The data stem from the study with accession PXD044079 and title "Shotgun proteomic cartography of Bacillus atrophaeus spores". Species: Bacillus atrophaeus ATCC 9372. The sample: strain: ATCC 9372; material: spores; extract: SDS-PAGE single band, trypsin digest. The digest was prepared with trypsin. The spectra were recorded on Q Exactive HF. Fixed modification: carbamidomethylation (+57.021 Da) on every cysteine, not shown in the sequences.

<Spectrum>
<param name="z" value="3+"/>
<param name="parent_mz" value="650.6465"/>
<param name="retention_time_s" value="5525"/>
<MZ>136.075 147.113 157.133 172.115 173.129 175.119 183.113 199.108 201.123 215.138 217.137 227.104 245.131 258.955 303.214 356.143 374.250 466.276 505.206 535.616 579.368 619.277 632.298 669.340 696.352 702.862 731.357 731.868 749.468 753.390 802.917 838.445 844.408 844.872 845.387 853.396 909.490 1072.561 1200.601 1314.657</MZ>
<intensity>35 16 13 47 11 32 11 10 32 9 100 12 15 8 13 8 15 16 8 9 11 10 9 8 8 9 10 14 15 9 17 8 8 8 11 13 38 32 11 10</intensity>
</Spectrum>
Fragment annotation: 175.119 y1, 303.214 y2, 466.276 y3, 579.368 y4, 749.468 y6, 909.490 y7, 1072.561 y8, 1200.601 y9, 1314.657 y10, 731.357 y11++, 853.396 y13++, 245.131 b2, 844.408 y13-H2O++, 217.137 a2, 505.206 internal-DFNQ, 136.075 imm. Y
Interpretation: MIEDFNQYCVALYKR
Posterior probability: 99%
Lower-ranked matches: nothing close
Modifications: only the fixed ones; Elemental formula: C87H132N22O25S2; Calculated monoisotopic mass: 1948.9175 Da; Mass error: +0.1 ppm; Bond coverage: 11 of 14; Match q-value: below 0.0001; Source protein: Aryl-phospho-beta-d-glucosidase (BATR1942_20385, A0ABM5M498); Neutral mass: 1948.918 Da; Stretches of unproven order: M1-I2, E3-D4, V10-A11